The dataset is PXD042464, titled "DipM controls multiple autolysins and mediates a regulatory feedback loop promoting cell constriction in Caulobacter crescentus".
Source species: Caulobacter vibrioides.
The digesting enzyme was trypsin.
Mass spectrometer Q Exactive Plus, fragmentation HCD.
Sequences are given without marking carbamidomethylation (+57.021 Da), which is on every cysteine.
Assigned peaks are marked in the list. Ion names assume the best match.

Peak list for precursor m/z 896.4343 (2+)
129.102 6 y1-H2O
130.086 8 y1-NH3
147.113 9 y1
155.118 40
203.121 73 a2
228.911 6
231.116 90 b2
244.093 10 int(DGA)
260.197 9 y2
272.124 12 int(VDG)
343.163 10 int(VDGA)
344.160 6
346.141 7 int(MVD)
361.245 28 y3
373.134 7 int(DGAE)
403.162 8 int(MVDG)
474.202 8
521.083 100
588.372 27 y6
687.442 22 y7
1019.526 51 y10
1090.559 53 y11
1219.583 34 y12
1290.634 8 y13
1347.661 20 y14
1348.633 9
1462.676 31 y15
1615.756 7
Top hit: VMVDGAEAGCDVGGITLK 99%
PTMs: only the fixed ones
Calculated monoisotopic mass: 1790.8543 Da
Precursor mass error: -0.1 ppm
Share of listed intensity explained: 75%
Protein match: 2-oxoglutarate dehydrogenase E1 component (sucA, A0A0H3C4B5)
Protein positions: 845-862
Organism: Caulobacter vibrioides
Order not fixed by the main ion series: V1-M2, G9-D11, G13-I15